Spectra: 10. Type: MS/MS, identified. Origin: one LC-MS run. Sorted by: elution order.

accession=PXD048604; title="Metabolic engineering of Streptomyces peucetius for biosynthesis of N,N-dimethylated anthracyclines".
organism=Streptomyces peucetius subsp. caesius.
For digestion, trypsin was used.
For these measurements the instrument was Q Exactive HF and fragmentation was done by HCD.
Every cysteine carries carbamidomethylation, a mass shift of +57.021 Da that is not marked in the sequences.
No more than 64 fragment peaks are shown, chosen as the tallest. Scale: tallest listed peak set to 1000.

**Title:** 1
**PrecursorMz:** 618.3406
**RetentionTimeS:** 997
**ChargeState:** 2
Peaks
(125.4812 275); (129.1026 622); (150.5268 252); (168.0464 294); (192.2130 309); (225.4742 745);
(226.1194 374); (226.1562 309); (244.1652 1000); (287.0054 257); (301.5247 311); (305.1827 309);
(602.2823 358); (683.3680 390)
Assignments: y2 +PK = 244.1652, y7 = 683.3680, b2 +KP = 226.1562, y1-H2O = 129.1026
Interpretation: KPQQAPAAEAPK
Estimated probability: 90%
Calculated monoisotopic mass: 1234.6670 Da
Bonds covered: 3 of 11
Taxon: Streptomyces peucetius
Order taken from the database: K1-P2, Q3-A5, P6-A10, P11-K12

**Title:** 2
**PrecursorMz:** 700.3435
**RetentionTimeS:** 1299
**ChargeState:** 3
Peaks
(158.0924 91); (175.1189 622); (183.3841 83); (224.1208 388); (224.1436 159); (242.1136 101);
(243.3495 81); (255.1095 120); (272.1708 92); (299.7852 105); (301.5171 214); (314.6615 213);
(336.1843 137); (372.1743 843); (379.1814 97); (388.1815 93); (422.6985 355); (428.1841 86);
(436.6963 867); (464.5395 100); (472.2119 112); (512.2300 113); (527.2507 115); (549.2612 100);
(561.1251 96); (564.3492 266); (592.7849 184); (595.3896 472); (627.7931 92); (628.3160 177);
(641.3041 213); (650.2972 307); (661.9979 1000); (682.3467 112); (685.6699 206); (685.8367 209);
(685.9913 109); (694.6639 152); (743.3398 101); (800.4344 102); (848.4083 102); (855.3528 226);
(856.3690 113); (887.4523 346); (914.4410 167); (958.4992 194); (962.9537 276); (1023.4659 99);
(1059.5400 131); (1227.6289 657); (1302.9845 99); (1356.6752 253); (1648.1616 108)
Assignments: y1 +R = 175.1189, y7 = 800.4344, y8 +S = 887.4523, y9 +A = 958.4992, y10 +T = 1059.5400, y12 +PA = 1227.6289, y13 +E = 1356.6752, y17(2+) = 914.4410, y18(3+) +R = 661.9979, b4 = 472.2119, b5 +R = 628.3160, b5(2+) = 314.6615, b6 +D = 743.3398, b6(2+) = 372.1743, b7(2+) +E = 436.6963, b12(2+) = 650.2972, b18(2+) = 962.9537, y1-NH3 = 158.0924, y3-NH3 = 388.1815, b2-NH3 = 255.1095, b7-NH3 = 855.3528, b7-NH3(2+) = 428.1841, b9-NH3(2+) = 512.2300, parent-NH3(3+) = 694.6639
Interpretation: DRAERDEPATASVPAQTER
Estimated probability: 99%
Calculated monoisotopic mass: 2098.0039 Da
Bonds covered: 11 of 18
Order taken from the database: A3-E4, P8-A9, V13-E18

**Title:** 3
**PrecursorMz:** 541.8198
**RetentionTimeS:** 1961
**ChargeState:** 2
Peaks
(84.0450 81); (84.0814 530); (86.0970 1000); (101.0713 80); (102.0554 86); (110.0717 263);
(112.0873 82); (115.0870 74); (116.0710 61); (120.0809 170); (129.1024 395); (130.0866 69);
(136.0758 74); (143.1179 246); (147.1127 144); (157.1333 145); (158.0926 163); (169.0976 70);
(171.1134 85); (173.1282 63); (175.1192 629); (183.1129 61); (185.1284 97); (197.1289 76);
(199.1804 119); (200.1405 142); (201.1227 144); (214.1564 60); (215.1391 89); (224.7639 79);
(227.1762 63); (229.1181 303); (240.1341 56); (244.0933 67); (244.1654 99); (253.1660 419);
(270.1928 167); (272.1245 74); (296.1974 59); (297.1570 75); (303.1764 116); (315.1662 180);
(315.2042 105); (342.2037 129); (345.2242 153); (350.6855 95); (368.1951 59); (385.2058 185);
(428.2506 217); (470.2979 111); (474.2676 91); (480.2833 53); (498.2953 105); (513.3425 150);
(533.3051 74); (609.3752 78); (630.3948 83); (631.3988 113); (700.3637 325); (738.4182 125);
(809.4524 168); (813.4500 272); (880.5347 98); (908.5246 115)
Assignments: y1 +R = 175.1192, y3 +AV = 345.2242, y4 +E = 474.2676, y6 +PE = 700.3637, y6(2+) = 350.6855, y7 +L = 813.4500, b2 +LR = 270.1928, b5 +LPE = 609.3752, b6 +E = 738.4182, b7 +A = 809.4524, b8 +V = 908.5246, y1-NH3 = 158.0926, b2-NH3 = 253.1660, parent-NH3(2+) = 533.3051, imm(E-H2O) = 84.0450, imm(L/I) = 86.0970, imm(E) = 102.0554, imm(R-NH3) = 112.0873
Interpretation: LRLPEEAVR
Estimated probability: 99%
Calculated monoisotopic mass: 1081.6244 Da
Bonds covered: 6 of 8
Taxon: Streptomyces peucetius
Order taken from the database: L1-R2, P4-E5

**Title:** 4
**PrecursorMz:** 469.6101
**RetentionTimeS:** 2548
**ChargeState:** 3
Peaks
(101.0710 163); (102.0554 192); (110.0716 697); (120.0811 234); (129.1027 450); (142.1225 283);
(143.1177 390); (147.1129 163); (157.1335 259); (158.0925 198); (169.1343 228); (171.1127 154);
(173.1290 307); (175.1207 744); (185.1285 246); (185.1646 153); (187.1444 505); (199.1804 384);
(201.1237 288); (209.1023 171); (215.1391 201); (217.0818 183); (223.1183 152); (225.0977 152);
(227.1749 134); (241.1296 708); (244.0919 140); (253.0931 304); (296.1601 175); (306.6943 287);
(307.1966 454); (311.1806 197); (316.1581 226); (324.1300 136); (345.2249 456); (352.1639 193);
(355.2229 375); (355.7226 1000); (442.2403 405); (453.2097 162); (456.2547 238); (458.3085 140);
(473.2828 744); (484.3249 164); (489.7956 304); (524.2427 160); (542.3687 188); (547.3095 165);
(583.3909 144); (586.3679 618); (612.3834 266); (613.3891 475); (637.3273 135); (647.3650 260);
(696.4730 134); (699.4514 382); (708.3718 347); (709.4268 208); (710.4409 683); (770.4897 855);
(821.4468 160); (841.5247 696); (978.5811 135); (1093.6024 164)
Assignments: y1 +R = 175.1207, y3 +GL = 345.2249, y4 +Q = 473.2828, y5 +I = 586.3679, y6 +L = 699.4514, y7 +A = 770.4897, y8 +A = 841.5247, y9 +H = 978.5811, y9(2+) = 489.7956, y10 +D = 1093.6024, y10(2+) = 547.3095, y12(2+) +TV = 647.3650, b2 +IT = 215.1391, b6 = 637.3273, b7 +A = 708.3718, b8 +L = 821.4468, y1-NH3 = 158.0925, y4-NH3 = 456.2547, a2 = 187.1444, internal DHA = 324.1300, internal VDH = 352.1639, internal TVDH = 453.2097, imm(Q) = 101.0710, imm(H) = 110.0716
Interpretation: ITVDHAALIQGLR
Estimated probability: 99%
Calculated monoisotopic mass: 1405.8041 Da
Bonds covered: 11 of 12
Order taken from the database: G11-L12

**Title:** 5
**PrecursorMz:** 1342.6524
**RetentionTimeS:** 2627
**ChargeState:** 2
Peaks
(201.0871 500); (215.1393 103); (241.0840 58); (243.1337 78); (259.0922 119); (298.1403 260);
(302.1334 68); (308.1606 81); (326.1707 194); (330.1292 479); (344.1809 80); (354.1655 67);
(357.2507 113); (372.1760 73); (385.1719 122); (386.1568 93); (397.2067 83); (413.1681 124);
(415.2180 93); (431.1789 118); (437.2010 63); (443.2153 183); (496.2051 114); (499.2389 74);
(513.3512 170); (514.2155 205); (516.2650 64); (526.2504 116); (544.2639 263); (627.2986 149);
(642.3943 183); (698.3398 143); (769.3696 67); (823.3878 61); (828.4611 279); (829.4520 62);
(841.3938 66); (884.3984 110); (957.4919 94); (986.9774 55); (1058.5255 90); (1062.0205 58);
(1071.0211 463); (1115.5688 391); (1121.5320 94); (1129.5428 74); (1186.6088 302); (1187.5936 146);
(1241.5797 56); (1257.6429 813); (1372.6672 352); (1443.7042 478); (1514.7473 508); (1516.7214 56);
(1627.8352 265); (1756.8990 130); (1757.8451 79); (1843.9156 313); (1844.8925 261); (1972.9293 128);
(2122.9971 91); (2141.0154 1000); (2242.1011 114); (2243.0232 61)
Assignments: y3 +PIK = 357.2507, y4 +R = 513.3512, y5 +E = 642.3943, y7 +GE = 828.4611, y8 +E = 957.4919, y10 +GT = 1115.5688, y11 +A = 1186.6088, y12 +A = 1257.6429, y13 +D = 1372.6672, y14 +A = 1443.7042, y15 +A = 1514.7473, y16 +L = 1627.8352, y17 +E = 1756.8990, y18 +S = 1843.9156, y19 +E = 1972.9293, y19(2+) = 986.9774, y21 +PA = 2141.0154, y21(2+) = 1071.0211, y22 +T = 2242.1011, y22(2+) = 1121.5320, b2 +AE = 201.0871, b3 +E = 330.1292, b4 +L = 443.2153, b5 +T = 544.2639, b8 +PAE = 841.3938, b12 = 1241.5797, y21-H2O = 2122.9971, y21-H2O(2+) = 1062.0205, b5-H2O = 526.2504, b8-H2O = 823.3878, a3 = 302.1334, a4 = 415.2180, a5 = 516.2650, internal LT = 215.1393, internal EE-H2O = 241.0840, internal EL = 243.1337, internal EE = 259.0922, internal PAE = 298.1403, internal ELT-H2O = 326.1707, internal ELT = 344.1809, internal EEL-H2O = 354.1655, internal EEL = 372.1760, internal PAES = 385.1719, internal PAESE = 514.2155, internal PAESEL = 627.2986
Interpretation: AEELTPAESELAADAAGTEGEERPIK
Estimated probability: 99%
Calculated monoisotopic mass: 2683.2824 Da
Bonds covered: 19 of 25
Order taken from the database: A1-E2, P6-A7, G17-T18, G20-E21, P24-K26

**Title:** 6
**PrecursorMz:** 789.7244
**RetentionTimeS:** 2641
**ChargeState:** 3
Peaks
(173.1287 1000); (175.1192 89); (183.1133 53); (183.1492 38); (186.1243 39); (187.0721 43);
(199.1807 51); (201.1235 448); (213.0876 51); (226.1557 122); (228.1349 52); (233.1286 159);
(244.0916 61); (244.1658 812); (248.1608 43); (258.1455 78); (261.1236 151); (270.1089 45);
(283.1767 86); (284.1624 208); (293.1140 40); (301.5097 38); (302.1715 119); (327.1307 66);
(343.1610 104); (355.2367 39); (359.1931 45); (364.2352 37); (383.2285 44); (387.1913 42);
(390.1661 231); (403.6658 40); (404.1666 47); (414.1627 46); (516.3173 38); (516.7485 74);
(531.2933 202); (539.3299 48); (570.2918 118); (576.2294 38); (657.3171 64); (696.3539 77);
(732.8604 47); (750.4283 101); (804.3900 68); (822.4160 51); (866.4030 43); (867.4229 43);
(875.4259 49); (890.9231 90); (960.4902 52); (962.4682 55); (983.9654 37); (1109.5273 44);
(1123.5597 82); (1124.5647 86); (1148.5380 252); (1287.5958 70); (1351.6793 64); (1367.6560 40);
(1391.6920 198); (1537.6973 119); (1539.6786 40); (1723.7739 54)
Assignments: y2 +PK = 244.1658, y3 +D = 359.1931, y5 +PN = 570.2918, y6 +S = 657.3171, y7 +F = 804.3900, y8 +A = 875.4259, y9 +S = 962.4682, y10 +F = 1109.5273, y13 +PGK = 1391.6920, y13(2+) = 696.3539, y18(2+) = 983.9654, b2 +TV = 201.1235, b3 +T = 302.1715, y2-H2O = 226.1557, b2-H2O = 183.1133, b3-H2O = 284.1624, b4-H2O = 383.2285, a2 = 173.1287, internal GK = 186.1243, internal GE = 187.0721, internal DP = 213.0876, internal PY-CO = 233.1286, internal TVG = 258.1455, internal PY = 261.1236, internal PGK = 283.1767, internal YE = 293.1140, internal PND = 327.1307, internal EPY = 390.1661, internal SPND = 414.1627
Interpretation: TVTVGEPYEPGKFSAFSPNDPK
Estimated probability: 99%
Calculated monoisotopic mass: 2366.1430 Da
Bonds covered: 12 of 21
Order taken from the database: T1-V2, G5-E9, P10-K12, P18-N19, P21-K22
Likely interfering peptide: VQDLYDESILQQK [z=2] - b2 = 228.1349, b3 = 343.1610, y4 = 516.3173, y9 = 1123.5597, y11 = 1351.6793

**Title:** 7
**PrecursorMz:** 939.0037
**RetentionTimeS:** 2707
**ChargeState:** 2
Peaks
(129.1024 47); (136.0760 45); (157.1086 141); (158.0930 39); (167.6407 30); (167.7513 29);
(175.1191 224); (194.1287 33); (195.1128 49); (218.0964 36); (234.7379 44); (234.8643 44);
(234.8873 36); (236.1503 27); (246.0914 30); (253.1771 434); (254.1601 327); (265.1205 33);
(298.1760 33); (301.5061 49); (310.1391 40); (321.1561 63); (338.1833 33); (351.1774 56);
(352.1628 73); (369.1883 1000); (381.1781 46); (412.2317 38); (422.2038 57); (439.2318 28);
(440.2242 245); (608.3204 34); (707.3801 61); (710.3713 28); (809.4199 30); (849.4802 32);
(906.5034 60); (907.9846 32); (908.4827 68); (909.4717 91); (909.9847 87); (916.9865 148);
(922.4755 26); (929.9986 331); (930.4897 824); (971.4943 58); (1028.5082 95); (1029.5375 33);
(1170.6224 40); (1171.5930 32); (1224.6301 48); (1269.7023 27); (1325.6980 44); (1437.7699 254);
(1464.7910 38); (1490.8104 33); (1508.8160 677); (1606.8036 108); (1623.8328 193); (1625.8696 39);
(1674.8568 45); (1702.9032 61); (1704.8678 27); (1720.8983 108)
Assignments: y1 +R = 175.1191, y2 +Y = 338.1833, y3 +T = 439.2318, y7 = 849.4802, y8 +G = 906.5034, y10 +TY = 1170.6224, y11 +V = 1269.7023, y13 +PA = 1437.7699, y14 +A = 1508.8160, y15 +D = 1623.8328, y16 +P = 1720.8983, b2 +RP = 254.1601, b3 +D = 369.1883, b4 +A = 440.2242, b6 +PA = 608.3204, b7 +V = 707.3801, b9 +TY = 971.4943, b10 +G = 1028.5082, b12 +PV = 1224.6301, b13 +T = 1325.6980, b16 +LTY = 1702.9032, y1-H2O = 157.1086, y1-NH3 = 158.0930, y2-NH3 = 321.1561, y3-NH3 = 422.2038, y13-H2O(2+) = 710.3713, y14-H2O = 1490.8104, y15-NH3 = 1606.8036, b2-H2O = 236.1503, b3-H2O = 351.1774, b3-NH3 = 352.1628, a4 = 412.2317, parent-H2O(2+) = 929.9986, parent-NH3(2+) = 930.4897, internal TY = 265.1205, internal PVT = 298.1760, internal PDAP = 381.1781, imm(Y) = 136.0760
Interpretation: RPDAPAVTYGPVTLTYR
Estimated probability: 99%
Calculated monoisotopic mass: 1875.9843 Da
Bonds covered: 13 of 16
Order taken from the database: P5-A6, T8-Y9, P11-V12

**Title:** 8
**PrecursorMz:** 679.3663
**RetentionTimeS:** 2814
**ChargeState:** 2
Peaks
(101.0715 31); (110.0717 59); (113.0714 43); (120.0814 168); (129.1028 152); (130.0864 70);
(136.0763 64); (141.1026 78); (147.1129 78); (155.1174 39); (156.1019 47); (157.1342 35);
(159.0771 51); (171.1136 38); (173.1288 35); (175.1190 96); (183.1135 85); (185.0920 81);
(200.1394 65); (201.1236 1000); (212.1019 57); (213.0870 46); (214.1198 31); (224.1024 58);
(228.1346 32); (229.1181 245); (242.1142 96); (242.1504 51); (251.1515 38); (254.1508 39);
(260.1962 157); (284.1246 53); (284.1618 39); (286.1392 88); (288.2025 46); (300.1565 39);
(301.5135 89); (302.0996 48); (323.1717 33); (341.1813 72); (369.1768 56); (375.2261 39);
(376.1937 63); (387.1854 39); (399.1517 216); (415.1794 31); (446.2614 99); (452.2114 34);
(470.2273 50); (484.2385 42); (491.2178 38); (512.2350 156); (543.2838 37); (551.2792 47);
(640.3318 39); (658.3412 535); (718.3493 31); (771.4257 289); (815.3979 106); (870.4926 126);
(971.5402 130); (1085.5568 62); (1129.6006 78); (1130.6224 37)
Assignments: y1 +K = 147.1129, y2 +L = 260.1962, y3 +D = 375.2261, y4 +A = 446.2614, y6 +PD = 658.3412, y7 +L = 771.4257, y8 +V = 870.4926, y9 +T = 971.5402, y11 +GT = 1129.6006, b2 +DI = 229.1181, b3 +G = 286.1392, b4 +T = 387.1854, y1-H2O = 129.1028, y1-NH3 = 130.0864, y6-H2O = 640.3318, b4-H2O = 369.1768, b5-H2O = 470.2273, a2 = 201.1236, internal GT = 159.0771, internal IG = 171.1136, internal PD-CO = 185.0920, internal PD = 213.0870, internal PDA = 284.1246, internal ADL = 300.1565, internal DAD = 302.0996, internal PDAD = 399.1517, internal DADL = 415.1794, internal PDADL = 512.2350
Interpretation: DIGTTVLPDADLK
Estimated probability: 99%
Calculated monoisotopic mass: 1356.7137 Da
Bonds covered: 10 of 12
Taxon: Streptomyces peucetius
Order taken from the database: D1-I2, P8-D9

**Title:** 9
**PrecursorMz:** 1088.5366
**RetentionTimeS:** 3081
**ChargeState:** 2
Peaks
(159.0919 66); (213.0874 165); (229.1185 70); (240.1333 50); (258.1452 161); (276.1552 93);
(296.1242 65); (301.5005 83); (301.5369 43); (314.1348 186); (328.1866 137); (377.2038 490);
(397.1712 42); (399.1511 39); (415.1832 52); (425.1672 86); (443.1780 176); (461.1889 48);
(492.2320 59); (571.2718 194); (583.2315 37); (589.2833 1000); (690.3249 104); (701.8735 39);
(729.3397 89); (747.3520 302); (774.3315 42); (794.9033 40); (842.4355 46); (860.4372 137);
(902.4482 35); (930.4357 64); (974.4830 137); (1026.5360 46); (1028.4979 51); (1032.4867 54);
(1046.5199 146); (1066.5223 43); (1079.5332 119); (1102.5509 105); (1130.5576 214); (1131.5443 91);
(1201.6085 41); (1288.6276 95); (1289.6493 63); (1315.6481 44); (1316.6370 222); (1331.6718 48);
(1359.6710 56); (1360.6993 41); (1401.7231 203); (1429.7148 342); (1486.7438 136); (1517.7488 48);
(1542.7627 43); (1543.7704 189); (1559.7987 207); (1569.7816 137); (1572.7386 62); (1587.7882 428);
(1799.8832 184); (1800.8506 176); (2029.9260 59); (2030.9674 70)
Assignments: y2 +EK = 276.1552, y3 +T = 377.2038, y4 +D = 492.2320, y5 +P = 589.2833, y6 +T = 690.3249, y7 +G = 747.3520, y8 +L = 860.4372, y9 +W = 1046.5199, y12(2+) +RTV = 701.8735, y13 +D = 1517.7488, y14(2+) +A = 794.9033, y17(2+) +VME = 974.4830, b2 +LD = 229.1185, b3 +V = 328.1866, b7 = 774.3315, b8 +R = 930.4357, b10 +TV = 1130.5576, b11 +W = 1316.6370, b12 +L = 1429.7148, b13 +G = 1486.7438, b14 +T = 1587.7882, b16 +PD = 1799.8832, b18 +TE = 2029.9260, y2-H2O = 258.1452, y5-H2O = 571.2718, y7-H2O = 729.3397, y8-H2O = 842.4355, y9-H2O = 1028.4979, b14-H2O = 1569.7816, a10 = 1102.5509, a12 = 1401.7231, a14 = 1559.7987, parent-H2O(2+) = 1079.5332, internal PD = 213.0874, internal TPD-H2O = 296.1242, internal TPD = 314.1348, internal TPDT = 415.1832, internal PDTE = 443.1780, imm(W) = 159.0919
Interpretation: LDVMEADRTVWLGTPDTEK
Estimated probability: 99%
Calculated monoisotopic mass: 2175.0518 Da
Bonds covered: 15 of 18
Order taken from the database: L1-D2, M4-E5, T9-V10

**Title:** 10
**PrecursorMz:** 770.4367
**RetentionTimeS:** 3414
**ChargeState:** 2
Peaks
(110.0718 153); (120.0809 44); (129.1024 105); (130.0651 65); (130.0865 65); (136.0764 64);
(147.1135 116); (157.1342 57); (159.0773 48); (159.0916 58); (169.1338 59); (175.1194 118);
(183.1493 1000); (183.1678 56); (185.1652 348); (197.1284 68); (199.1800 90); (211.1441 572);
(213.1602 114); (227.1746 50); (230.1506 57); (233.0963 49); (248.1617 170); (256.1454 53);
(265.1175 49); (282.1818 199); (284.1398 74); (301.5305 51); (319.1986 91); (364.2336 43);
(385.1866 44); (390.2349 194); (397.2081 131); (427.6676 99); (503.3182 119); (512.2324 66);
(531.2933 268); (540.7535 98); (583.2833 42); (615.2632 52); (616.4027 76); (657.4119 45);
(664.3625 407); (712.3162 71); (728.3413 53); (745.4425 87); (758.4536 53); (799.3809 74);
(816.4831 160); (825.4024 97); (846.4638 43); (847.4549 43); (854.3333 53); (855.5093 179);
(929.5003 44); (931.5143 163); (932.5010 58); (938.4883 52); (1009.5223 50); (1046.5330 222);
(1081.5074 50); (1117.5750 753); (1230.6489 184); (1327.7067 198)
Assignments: y1 +K = 147.1135, y2 +T = 248.1617, y3 +A = 319.1986, y4 +A = 390.2349, y5 +L = 503.3182, y6 +L = 616.4027, y7 +E = 745.4425, y8 +A = 816.4831, y9 +D = 931.5143, y10 +D = 1046.5330, y11 +A = 1117.5750, y12 +L = 1230.6489, y13 +P = 1327.7067, y13(2+) = 664.3625, b2 +IV = 213.1602, y1-H2O = 129.1024, y1-NH3 = 130.0865, y2-H2O = 230.1506, a2 = 185.1652, internal VP-CO = 169.1338, internal PL-CO = 183.1493, internal VP = 197.1284, internal LL-CO = 199.1800, internal PL = 211.1441, internal LL = 227.1746, internal PLA = 282.1818, internal PLAD = 397.2081, internal PLADD = 512.2324
Interpretation: IVPLADDAELLAATK
Estimated probability: 99%
Calculated monoisotopic mass: 1538.8556 Da
Bonds covered: 13 of 14
Taxon: Streptomyces peucetius
Order taken from the database: I1-V2